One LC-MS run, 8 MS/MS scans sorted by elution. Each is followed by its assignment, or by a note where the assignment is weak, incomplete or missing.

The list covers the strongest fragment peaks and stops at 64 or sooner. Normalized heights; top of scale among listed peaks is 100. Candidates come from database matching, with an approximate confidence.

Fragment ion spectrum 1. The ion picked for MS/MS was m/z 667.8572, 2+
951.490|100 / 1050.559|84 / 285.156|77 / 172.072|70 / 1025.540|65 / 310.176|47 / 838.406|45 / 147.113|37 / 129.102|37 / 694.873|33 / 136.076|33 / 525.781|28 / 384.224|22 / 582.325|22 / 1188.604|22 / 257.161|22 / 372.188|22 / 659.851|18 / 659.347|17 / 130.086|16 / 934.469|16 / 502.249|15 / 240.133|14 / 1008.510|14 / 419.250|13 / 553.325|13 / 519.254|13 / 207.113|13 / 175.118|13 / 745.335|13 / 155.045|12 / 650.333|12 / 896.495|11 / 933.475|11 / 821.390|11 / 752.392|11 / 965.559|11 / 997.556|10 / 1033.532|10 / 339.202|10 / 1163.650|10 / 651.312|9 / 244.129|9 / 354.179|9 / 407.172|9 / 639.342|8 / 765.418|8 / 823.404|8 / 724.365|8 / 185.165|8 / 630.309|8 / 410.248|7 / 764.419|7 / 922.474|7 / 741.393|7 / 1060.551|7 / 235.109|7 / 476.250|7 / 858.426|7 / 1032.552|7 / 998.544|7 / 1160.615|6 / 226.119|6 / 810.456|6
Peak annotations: 129.102 y(1)-H2O, 130.086 y(1)-NH3, 136.076 immonium Y, 147.113 y(1), 155.045 b(2)-NH3, 172.072 b(2), 257.161 a(3), 285.156 b(3), 310.176 y(2), 384.224 b(4), 476.250 y(7)++, 525.781 y(8)++, 582.325 y(9)++, 639.342 y(10)++, 659.347 prec-NH3++, 659.851 prec-NH3++ M+1, 724.365 y(5), 838.406 y(6), 896.495 b(8), 933.475 y(7)-H2O, 934.469 y(7)-NH3, 951.490 y(7), 1008.510 b(9)-NH3, 1025.540 b(9), 1032.552 y(8)-H2O, 1033.532 y(8)-NH3, 1050.559 y(8), 1163.650 y(9), 1188.604 b(10)
Assignment: GNIVINREEYK
Certainty: 99%
Neutral mass: 1333.700 Da
Cleavage: one end was not made by the enzyme
Order not fixed by the main ion series: R7-E8

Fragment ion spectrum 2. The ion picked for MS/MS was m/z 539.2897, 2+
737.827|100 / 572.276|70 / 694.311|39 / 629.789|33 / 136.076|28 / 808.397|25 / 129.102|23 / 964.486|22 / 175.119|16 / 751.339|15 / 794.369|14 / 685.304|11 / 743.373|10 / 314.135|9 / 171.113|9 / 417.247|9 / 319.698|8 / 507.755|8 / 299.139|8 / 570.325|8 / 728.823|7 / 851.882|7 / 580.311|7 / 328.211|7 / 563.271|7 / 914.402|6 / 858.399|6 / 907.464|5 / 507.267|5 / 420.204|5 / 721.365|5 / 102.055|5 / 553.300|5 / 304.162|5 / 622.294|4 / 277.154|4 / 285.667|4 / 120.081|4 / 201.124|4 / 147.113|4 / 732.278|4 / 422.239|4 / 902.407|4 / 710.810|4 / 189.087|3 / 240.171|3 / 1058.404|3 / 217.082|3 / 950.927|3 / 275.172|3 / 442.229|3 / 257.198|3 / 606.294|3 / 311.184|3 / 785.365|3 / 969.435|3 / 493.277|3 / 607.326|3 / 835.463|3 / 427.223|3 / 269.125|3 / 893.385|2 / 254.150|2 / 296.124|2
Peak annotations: 120.081 immonium F, 129.102 y(1)-H2O, 147.113 y(1), 171.113 b(2), 201.124 y(2)-NH3, 275.172 y(3), 304.162 y(6)++, 422.239 y(4), 493.277 y(5), 607.326 y(6), 721.365 y(7), 808.397 y(8), 907.464 y(9), 964.486 y(10)
Assignment: IGVSNNAFGAK
Certainty: 90%
Neutral mass: 1076.565 Da
Cleavage: one end was not made by the enzyme
Order not fixed by the main ion series: G9-A10

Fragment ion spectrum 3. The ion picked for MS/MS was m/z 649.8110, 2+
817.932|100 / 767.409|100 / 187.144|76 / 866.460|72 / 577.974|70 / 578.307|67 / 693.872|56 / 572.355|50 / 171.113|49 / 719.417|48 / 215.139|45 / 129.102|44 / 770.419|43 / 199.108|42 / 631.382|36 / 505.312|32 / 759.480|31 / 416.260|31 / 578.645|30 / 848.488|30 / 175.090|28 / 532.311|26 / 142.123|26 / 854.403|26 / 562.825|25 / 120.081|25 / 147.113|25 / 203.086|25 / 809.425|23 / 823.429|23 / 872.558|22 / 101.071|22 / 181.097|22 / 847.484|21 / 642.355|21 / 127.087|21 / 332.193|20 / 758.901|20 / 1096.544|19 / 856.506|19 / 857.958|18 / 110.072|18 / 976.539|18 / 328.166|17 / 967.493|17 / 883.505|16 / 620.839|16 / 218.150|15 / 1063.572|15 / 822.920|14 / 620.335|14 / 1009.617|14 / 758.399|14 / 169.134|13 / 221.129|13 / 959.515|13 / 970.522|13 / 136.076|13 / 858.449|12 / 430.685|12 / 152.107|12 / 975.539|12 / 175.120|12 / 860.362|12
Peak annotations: 129.102 y(1)-H2O, 136.076 immonium Y, 147.113 y(1), 175.090 a(2), 203.086 b(2), 620.335 y(5)-NH3, 854.403 y(7), 967.493 y(8), 1096.544 y(9)
Assignment: AMELCNDVYLK
Certainty: 70%
Competing matches: something unlisted (prob. 30%)
Neutral mass: 1297.607 Da

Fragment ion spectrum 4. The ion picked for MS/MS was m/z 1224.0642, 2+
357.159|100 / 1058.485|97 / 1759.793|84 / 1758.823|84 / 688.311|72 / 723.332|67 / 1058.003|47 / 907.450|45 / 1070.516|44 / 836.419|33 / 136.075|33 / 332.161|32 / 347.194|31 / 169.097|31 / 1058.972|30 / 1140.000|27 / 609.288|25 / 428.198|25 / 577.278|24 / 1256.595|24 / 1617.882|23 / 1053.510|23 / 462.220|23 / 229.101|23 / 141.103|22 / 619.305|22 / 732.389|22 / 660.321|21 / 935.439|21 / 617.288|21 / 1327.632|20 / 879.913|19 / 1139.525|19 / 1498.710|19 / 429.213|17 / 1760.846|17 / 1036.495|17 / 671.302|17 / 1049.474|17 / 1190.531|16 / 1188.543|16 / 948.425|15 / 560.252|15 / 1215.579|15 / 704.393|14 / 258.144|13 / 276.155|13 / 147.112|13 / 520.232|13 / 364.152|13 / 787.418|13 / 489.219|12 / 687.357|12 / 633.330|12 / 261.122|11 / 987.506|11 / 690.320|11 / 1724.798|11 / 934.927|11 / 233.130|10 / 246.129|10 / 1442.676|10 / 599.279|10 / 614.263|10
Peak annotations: 136.075 immonium Y, 141.103 a(2), 147.112 y(1), 169.097 b(2), 229.101 int(PM), 233.130 int(PY-CO), 258.144 y(2)-H2O, 261.122 int(PY), 276.155 y(2), 332.161 b(3), 347.194 y(3), 357.159 int(PMQ), 429.213 b(4), 462.220 y(4), 489.219 int(PYPM), 560.252 b(5), 609.288 y(5), 660.321 a(6), 688.311 b(6), 723.332 y(6), 836.419 y(7), 879.913 y(15)++, 907.450 y(8), 934.927 y(16)-H2O++, 935.439 y(16)-NH3++, 948.425 b(8), 1049.474 y(18)-NH3++, 1058.003 y(18)++, 1070.516 y(9), 1139.525 y(19)++, 1190.531 b(11), 1256.595 y(10), 1327.632 y(11), 1498.710 y(13), 1758.823 y(15)
Assignment: APYPMQPYGNAWYAINFDAEK via the M+1 peak
Certainty: 99%
Neutral mass: 2446.114 Da (M+1 peak)
Order not fixed by the main ion series: A1-P2, P7-Y8, G9-N10

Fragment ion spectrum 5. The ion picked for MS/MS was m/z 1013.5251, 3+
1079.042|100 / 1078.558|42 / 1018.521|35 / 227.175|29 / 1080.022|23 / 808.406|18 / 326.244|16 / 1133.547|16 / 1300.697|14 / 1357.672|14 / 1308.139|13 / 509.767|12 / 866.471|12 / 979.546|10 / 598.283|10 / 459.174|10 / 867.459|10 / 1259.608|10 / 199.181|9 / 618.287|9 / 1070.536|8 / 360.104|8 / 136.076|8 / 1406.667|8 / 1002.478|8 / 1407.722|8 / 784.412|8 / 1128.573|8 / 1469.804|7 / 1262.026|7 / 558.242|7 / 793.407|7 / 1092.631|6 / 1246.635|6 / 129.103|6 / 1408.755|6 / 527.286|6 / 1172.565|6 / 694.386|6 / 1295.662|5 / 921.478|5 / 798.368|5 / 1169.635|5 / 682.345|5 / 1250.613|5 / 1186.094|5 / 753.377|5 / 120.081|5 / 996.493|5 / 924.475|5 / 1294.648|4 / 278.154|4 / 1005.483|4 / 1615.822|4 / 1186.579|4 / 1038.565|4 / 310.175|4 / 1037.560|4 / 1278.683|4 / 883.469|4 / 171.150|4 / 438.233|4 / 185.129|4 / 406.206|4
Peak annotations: 129.103 y(1)-H2O, 136.076 immonium Y, 199.181 a(2), 227.175 b(2), 310.175 y(2), 326.244 b(3), 360.104 int(DED), 438.233 y(4), 459.174 int(VDED), 694.386 y(6), 784.412 b(7), 883.469 b(8), 921.478 y(16)++, 924.475 y(8), 1037.560 b(10), 1038.565 b(10) M+1, 1078.558 y(20)++, 1294.648 y(11), 1295.662 y(11) M+1, 1406.667 y(26)++, 1407.722 y(12)
Assignment: LLVVDEDVPGGCSAYLLQEITEKQGAYK
Certainty: 90%
Neutral mass: 3037.553 Da

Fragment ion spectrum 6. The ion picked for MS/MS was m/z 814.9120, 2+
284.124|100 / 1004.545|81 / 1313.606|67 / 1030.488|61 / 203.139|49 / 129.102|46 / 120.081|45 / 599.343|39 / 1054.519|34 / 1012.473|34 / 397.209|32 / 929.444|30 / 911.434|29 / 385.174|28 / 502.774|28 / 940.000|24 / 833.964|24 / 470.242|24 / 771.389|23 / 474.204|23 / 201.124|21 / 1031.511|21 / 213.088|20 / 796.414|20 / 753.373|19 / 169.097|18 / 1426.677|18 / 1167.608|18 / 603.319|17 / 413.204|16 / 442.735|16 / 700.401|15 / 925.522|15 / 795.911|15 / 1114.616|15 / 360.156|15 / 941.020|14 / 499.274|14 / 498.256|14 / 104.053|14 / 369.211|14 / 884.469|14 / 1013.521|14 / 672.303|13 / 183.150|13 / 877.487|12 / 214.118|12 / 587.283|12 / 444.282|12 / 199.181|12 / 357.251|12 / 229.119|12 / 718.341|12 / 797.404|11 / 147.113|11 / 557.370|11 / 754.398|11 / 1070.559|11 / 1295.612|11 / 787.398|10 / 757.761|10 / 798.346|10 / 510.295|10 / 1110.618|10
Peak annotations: 104.053 immonium M, 203.139 y(2), 284.124 int(PAD), 385.174 int(TPAD), 397.209 int(PADI), 413.204 int(PLSD), 470.242 b(5), 510.295 int(PADIL), 599.343 y(6), 672.303 b(7), 700.401 y(7), 798.346 b(9)-H2O, 911.434 b(10)-H2O, 929.444 b(10), 1012.473 b(11)-H2O, 1030.488 b(11), 1295.612 b(14)-H2O, 1313.606 b(14), 1426.677 b(15)
Assignment: AGMPLSDGSITPADILA
Certainty: 90%
Neutral mass: 1627.809 Da
Cleavage: one end was not made by the enzyme
Order not fixed by the main ion series: A1-L5, S6-D7, G8-I10, P12-D14, L16-A17

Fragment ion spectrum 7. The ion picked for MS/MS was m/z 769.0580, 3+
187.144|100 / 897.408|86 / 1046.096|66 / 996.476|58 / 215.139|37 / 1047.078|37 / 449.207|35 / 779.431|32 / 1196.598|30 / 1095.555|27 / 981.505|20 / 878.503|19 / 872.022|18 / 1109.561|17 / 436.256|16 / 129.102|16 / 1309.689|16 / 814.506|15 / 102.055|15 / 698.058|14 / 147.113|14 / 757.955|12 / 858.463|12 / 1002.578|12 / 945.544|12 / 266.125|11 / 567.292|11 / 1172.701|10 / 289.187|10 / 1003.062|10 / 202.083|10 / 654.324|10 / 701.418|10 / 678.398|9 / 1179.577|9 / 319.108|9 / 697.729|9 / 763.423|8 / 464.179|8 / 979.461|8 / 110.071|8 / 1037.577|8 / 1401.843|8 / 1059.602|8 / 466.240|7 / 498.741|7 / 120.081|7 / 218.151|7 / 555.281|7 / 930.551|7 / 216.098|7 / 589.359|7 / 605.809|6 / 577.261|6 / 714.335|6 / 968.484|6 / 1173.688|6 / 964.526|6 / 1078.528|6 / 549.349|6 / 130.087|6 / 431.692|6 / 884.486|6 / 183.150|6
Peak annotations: 102.055 immonium E, 110.071 immonium H, 120.081 immonium F, 129.102 y(1)-H2O, 130.087 y(1)-NH3, 147.113 y(1), 187.144 int(LT-CO), 202.083 int(SN), 215.139 int(LT), 216.098 int(QS), 218.151 y(2), 266.125 b(2), 289.187 y(3), 319.108 int(TNC), 436.256 y(4), 449.207 b(8)++, 466.240 b(4), 498.741 b(9)++, 555.281 b(10)++, 567.292 b(5), 605.809 b(11)++, 654.324 b(6), 714.335 b(13)++, 779.431 y(7), 878.503 y(8), 897.408 b(8), 968.484 y(18)-NH3++, 979.461 b(9)-NH3, 981.505 y(9), 996.476 b(9), 1078.528 y(10)-NH3, 1095.555 y(10), 1109.561 b(10), 1179.577 y(11)-NH3, 1196.598 y(11), 1309.689 y(12)
Assignment: HQSLTSNEVLTNCVTEIFAAK
Certainty: 90%
Neutral mass: 2304.152 Da

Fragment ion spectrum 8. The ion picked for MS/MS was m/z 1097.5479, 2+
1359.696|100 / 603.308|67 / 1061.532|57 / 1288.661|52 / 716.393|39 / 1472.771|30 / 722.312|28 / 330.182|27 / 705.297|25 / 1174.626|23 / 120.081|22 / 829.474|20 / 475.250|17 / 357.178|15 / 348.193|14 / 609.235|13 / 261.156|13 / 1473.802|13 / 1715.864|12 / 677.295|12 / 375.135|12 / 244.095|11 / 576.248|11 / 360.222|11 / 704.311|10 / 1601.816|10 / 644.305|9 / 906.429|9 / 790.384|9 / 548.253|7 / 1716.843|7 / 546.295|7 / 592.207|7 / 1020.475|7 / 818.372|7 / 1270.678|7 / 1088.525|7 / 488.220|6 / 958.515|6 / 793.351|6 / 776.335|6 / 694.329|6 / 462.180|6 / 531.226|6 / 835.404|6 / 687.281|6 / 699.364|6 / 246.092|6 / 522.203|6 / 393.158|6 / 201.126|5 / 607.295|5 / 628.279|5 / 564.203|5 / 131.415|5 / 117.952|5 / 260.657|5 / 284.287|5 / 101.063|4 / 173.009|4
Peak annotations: 120.081 immonium F, 201.126 b(2), 244.095 int(NE), 246.092 int(MN), 261.156 y(2), 330.182 b(3)-H2O, 348.193 b(3), 357.178 int(NEI), 360.222 y(3), 375.135 int(MNE), 393.158 int(FMN), 475.250 y(4), 488.220 int(MNEI), 522.203 int(FMNE), 546.295 y(5), 576.248 b(5)-NH3, 603.308 y(6), 699.364 y(7)-NH3, 704.311 b(6)-H2O, 705.297 b(6)-NH3, 716.393 y(7), 722.312 b(6), 818.372 b(7)-NH3, 829.474 y(8), 835.404 b(7), 906.429 b(8), 958.515 y(9), 1020.475 b(9), 1061.532 y(10), 1088.525 prec-H2O++, 1174.626 y(11), 1288.661 y(12), 1359.696 y(13), 1472.771 y(14), 1601.816 y(15), 1715.864 y(16)
Assignment: ISFMNEIANICEIIGADVNK
Certainty: 90%
Neutral mass: 2193.081 Da

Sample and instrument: The study's record names Cellulophaga lytica and Pseudosulfitobacter pseudonitzschiae. The sample: material: cells from agar colonies; medium: RMAR agar (1.2% agar). Cleavage enzyme: trypsin. Recorded with HCD fragmentation (instrument: Orbitrap Exploris 480).